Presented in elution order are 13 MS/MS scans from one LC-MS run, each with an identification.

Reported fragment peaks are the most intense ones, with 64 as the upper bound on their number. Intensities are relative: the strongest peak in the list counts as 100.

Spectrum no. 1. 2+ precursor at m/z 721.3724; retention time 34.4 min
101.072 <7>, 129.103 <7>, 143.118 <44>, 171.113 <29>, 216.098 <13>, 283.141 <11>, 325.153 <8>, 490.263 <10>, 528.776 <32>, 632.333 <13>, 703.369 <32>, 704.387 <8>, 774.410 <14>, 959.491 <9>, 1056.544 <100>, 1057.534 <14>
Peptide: AVSQPGQAAAAAGSGAK - strong
Formula: C59H100N20O22
Monoisotopic mass: 1440.7321 Da
Fragment ions: {"101.07": "imm Q", "129.10": "y1-H2O", "143.12": "a2", "171.11": "b2", "216.10": "internal-SQ", "283.14": "internal-QPG", "490.26": "y6", "528.78": "y13^2", "632.33": "y8", "703.37": "y9", "774.41": "y10", "959.49": "y12", "1056.54": "y13"}

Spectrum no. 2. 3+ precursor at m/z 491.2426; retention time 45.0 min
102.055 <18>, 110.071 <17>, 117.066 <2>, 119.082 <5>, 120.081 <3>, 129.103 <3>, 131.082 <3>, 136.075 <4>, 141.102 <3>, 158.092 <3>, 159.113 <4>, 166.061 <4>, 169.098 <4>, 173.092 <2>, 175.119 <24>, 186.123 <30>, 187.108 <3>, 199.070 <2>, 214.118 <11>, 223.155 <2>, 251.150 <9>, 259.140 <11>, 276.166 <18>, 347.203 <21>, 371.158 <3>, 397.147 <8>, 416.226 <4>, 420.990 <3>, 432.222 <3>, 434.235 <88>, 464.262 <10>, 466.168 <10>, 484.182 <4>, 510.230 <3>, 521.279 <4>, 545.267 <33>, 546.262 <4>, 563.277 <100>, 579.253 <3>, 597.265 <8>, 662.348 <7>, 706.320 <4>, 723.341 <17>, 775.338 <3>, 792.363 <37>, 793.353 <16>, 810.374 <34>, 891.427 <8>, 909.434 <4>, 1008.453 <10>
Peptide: NVIHGSDSVESATR - very strong
Formula: C59H98N20O24
Monoisotopic mass: 1470.7063 Da
Fragment ions: {"102.06": "imm E", "110.07": "imm H", "158.09": "y1-NH3", "159.11": "internal-SV-CO", "169.10": "internal-SV-H2O", "173.09": "internal-AT", "175.12": "y1", "186.12": "a2", "187.11": "internal-SV", "214.12": "b2", "223.16": "internal-IH-CO", "251.15": "internal-IH", "259.14": "y2-NH3", "276.17": "y2", "347.20": "y3", "397.15": "internal-HGSD", "416.23": "y4-H2O", "434.24": "y4", "464.26": "b4", "521.28": "b5", "545.27": "y5-H2O", "563.28": "y5", "662.35": "y6", "706.32": "b7-NH3", "723.34": "b7", "792.36": "b8-H2O", "793.35": "b8-NH3", "810.37": "b8", "891.43": "b9-H2O", "909.43": "b9", "1008.45": "y10"}

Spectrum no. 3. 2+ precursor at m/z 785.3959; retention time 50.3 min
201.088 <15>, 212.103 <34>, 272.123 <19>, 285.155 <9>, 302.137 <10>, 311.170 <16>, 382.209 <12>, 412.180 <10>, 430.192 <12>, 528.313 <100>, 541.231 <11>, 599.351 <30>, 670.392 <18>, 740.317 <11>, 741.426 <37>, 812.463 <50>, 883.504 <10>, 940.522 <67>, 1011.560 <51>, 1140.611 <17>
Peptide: GTAEAEAGAAAAAPAAAAK - very strong
Formula: C65H108N20O25
Monoisotopic mass: 1568.7794 Da
Fragment ions: {"201.09": "internal-AE", "212.10": "b3-H2O", "272.12": "internal-AEA", "285.16": "internal-AAAA", "302.14": "internal-TAE", "311.17": "internal-AAAP", "382.21": "internal-PAAAA", "412.18": "b5-H2O", "430.19": "b5", "528.31": "y6", "541.23": "b6-H2O", "599.35": "y7", "670.39": "y8", "740.32": "b9-H2O", "741.43": "y9", "812.46": "y10", "883.50": "y11", "940.52": "y12", "1011.56": "y13", "1140.61": "y14"}

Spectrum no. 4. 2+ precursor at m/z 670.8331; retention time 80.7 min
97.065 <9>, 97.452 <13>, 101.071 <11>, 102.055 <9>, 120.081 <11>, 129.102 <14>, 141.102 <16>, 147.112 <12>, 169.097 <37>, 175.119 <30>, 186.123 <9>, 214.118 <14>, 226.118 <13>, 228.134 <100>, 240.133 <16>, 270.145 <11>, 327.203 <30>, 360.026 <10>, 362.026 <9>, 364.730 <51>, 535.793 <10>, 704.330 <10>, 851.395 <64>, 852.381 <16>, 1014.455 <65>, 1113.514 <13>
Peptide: INVYFNEATGGR - strong
Formula: C59H89N17O19
Monoisotopic mass: 1339.6521 Da
Fragment ions: {"102.06": "imm E", "120.08": "imm F", "175.12": "y1", "186.12": "internal-NV-CO", "214.12": "internal-NV", "228.13": "b2", "327.20": "b3", "704.33": "y7", "851.40": "y8", "1014.46": "y9", "1113.51": "y10"}

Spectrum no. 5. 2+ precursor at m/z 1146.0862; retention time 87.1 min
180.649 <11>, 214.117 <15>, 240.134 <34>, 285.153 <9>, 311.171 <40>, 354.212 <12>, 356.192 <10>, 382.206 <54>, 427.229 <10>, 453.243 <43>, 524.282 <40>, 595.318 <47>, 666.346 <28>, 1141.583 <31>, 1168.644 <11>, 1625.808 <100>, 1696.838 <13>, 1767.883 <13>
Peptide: AAAAPAAAAPAASASPAAAVAAAAADDK - strong
Formula: C97H159N29O35
Monoisotopic mass: 2290.1553 Da
Fragment ions: {"214.12": "b3", "240.13": "internal-AAP", "285.15": "b4", "311.17": "internal-AAAP", "354.21": "a5", "382.21": "b5", "453.24": "b6", "524.28": "b7", "595.32": "b8", "666.35": "b9", "1141.58": "y13", "1625.81": "y19", "1696.84": "y20", "1767.88": "y21"}

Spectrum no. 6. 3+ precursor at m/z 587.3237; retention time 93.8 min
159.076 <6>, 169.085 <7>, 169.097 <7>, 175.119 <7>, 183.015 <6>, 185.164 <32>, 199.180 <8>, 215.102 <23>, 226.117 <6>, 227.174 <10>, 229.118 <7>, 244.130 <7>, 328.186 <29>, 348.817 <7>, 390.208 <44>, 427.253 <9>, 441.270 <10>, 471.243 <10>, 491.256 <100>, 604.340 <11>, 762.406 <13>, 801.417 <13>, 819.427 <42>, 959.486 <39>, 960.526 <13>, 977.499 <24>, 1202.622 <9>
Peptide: VDILVSGVGTGGTITGTGR - very strong
Formula: C74H130N22O27
Monoisotopic mass: 1758.9476 Da
Fragment ions: {"159.08": "internal-GT", "175.12": "y1", "199.18": "internal-IL-CO", "215.10": "b2", "226.12": "internal-VSG-H2O", "227.17": "internal-IL", "229.12": "internal-DI", "244.13": "internal-VSG", "328.19": "b3", "390.21": "y4", "441.27": "b4", "491.26": "y5", "604.34": "y6", "762.41": "y8", "801.42": "y9-H2O", "819.43": "y9", "959.49": "y11-H2O", "977.50": "y11"}

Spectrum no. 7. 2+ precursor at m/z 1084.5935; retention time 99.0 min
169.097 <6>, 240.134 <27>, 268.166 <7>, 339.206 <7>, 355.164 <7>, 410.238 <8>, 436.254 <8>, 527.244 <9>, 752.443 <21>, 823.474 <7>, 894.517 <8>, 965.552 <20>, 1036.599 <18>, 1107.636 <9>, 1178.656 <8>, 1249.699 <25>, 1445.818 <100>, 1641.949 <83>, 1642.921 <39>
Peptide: DTAPAAPVPVAAAAAAAPAAAAVPR - strong
Formula: C96H158N28O29
Monoisotopic mass: 2167.1750 Da
Fragment ions: {"169.10": "internal-AP", "240.13": "internal-APA", "268.17": "internal-APV", "410.24": "internal-PVAAA", "436.25": "internal-PAAPV", "527.24": "b6", "752.44": "y8", "823.47": "y9", "894.52": "y10", "965.55": "y11", "1036.60": "y12", "1107.64": "y13", "1178.66": "y14", "1249.70": "y15", "1445.82": "y17", "1641.95": "y19"}

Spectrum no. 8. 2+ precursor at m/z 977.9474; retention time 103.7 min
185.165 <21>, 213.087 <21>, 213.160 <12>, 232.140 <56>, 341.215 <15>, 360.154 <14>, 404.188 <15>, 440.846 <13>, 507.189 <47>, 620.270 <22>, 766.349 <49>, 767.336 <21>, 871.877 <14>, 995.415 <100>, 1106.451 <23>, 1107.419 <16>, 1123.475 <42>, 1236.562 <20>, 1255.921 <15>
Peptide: VIPDFM[+15.9949]IQGGDFTNGDGR - strong
Formula: C84H127N23O29S
Monoisotopic mass: 1953.8891 Da
Fragment ions: {"185.17": "a2", "213.09": "internal-PD", "213.16": "b2", "232.14": "y2", "360.15": "internal-PDF", "404.19": "y4", "507.19": "internal-PDFM[+15.9949]", "766.35": "y7", "871.88": "y16^2", "995.42": "y10", "1106.45": "y11-NH3", "1123.48": "y11", "1236.56": "y12"}

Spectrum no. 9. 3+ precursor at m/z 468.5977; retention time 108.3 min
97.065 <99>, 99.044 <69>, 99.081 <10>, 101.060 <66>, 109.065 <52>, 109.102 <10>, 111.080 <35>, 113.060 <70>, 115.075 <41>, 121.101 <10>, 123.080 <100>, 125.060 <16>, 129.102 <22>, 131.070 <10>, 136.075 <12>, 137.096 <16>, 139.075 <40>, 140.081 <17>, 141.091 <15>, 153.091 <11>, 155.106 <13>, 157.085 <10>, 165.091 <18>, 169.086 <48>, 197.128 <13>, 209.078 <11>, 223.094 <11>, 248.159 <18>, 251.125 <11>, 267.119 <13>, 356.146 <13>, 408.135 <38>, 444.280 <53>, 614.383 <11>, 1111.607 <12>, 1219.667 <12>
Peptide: GVYEDLLAVPVTK - strong
Formula: C65H106N14O20
Monoisotopic mass: 1402.7708 Da
Fragment ions: {"129.10": "a2", "136.08": "imm Y", "248.16": "y2", "444.28": "y4", "614.38": "y6"}

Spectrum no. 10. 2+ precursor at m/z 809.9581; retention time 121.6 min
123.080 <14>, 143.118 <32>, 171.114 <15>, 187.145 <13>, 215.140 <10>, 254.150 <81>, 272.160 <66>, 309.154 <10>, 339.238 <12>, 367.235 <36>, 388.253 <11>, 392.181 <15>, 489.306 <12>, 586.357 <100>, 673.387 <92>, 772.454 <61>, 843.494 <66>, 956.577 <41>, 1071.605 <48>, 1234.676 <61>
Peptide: GLTIYDLAVSPTQLK - very strong
Formula: C74H123N17O23
Monoisotopic mass: 1617.8978 Da
Fragment ions: {"143.12": "a2", "171.11": "b2", "187.15": "internal-LT-CO", "215.14": "internal-LT", "254.15": "b3-H2O", "272.16": "b3", "367.24": "b4-H2O", "388.25": "y3", "392.18": "internal-IYD", "489.31": "y4", "586.36": "y5", "673.39": "y6", "772.45": "y7", "843.49": "y8", "956.58": "y9", "1071.61": "y10", "1234.68": "y11"}

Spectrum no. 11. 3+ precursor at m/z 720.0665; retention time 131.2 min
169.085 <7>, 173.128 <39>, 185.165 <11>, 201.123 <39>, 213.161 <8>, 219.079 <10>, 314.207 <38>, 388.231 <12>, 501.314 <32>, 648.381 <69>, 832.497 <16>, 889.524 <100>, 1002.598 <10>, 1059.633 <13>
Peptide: TVLVEPTSGNTGIGLAFIAAAR - strong
Formula: C96H160N26O30
Monoisotopic mass: 2157.1794 Da
Fragment ions: {"173.13": "a2", "185.17": "internal-VL-CO", "201.12": "b2", "213.16": "internal-VL", "314.21": "b3", "388.23": "y4", "501.31": "y5", "648.38": "y6", "832.50": "y8", "889.52": "y9", "1002.60": "y10", "1059.63": "y11"}

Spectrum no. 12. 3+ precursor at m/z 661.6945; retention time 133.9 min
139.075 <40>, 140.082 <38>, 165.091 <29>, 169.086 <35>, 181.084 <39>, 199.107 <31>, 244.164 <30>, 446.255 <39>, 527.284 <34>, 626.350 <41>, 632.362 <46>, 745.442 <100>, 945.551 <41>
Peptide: QVDLAVPEGESILSVALDK - strong
Formula: C87H147N21O31
Monoisotopic mass: 1982.0572 Da
Fragment ions: {"446.26": "y4", "527.28": "b5", "626.35": "b6", "632.36": "y6", "745.44": "y7", "945.55": "y9"}

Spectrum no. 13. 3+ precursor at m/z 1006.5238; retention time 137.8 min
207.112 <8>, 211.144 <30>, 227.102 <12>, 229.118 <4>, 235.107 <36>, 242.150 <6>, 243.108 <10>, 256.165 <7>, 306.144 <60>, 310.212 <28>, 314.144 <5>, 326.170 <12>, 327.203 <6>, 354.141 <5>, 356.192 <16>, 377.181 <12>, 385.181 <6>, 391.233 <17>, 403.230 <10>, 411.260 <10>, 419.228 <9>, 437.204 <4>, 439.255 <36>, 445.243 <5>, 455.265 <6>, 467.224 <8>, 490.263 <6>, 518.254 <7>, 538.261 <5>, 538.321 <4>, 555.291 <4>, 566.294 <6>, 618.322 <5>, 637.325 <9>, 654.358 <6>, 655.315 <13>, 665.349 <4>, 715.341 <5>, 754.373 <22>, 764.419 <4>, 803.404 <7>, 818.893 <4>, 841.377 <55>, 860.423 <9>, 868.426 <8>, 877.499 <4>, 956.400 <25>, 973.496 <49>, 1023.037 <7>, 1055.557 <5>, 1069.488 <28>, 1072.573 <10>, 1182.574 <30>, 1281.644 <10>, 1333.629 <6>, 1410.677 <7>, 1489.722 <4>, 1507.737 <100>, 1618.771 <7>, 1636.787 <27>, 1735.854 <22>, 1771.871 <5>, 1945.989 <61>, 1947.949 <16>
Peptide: YAAIAQNAGLVPIVEPEVLLDGEHDIDR - very strong
Formula: C134H213N35O44
Monoisotopic mass: 3016.5506 Da
Fragment ions: {"207.11": "a2", "211.14": "internal-PI", "227.10": "internal-EP", "229.12": "internal-VE", "235.11": "b2", "242.15": "internal-AGL", "243.11": "internal-QN", "256.17": "internal-AAI", "306.14": "b3", "310.21": "internal-LVP", "314.14": "internal-AQN", "326.17": "internal-VEP", "327.20": "internal-AAIA", "356.19": "internal-NAGL", "385.18": "internal-AQNA", "391.23": "a4", "403.23": "y3", "419.23": "b4", "439.26": "internal-PIVE", "490.26": "b5", "518.25": "y4", "618.32": "b6", "655.32": "y5", "665.35": "internal-PIVEPE", "715.34": "b7-NH3", "754.37": "y13^2", "803.40": "b8", "818.89": "y14^2", "841.38": "y7", "860.42": "b9", "868.43": "y15^2", "956.40": "y8", "973.50": "b10", "1023.04": "y18^2", "1055.56": "b11-NH3", "1069.49": "y9", "1072.57": "b11", "1182.57": "y10", "1281.64": "y11", "1410.68": "y12", "1489.72": "y13-H2O", "1507.74": "y13", "1618.77": "y14-H2O", "1636.79": "y14", "1735.85": "y15", "1945.99": "y17"}

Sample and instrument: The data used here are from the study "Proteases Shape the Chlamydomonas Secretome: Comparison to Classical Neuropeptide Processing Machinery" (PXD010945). Sample: Chlamydomonas reinhardtii. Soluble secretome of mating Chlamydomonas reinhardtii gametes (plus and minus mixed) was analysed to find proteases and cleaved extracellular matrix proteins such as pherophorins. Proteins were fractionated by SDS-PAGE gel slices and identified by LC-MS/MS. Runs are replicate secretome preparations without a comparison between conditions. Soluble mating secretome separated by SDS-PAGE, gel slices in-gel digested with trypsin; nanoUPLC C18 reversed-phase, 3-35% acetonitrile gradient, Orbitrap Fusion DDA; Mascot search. Digested with trypsin. Analysis was carried out on Orbitrap Fusion.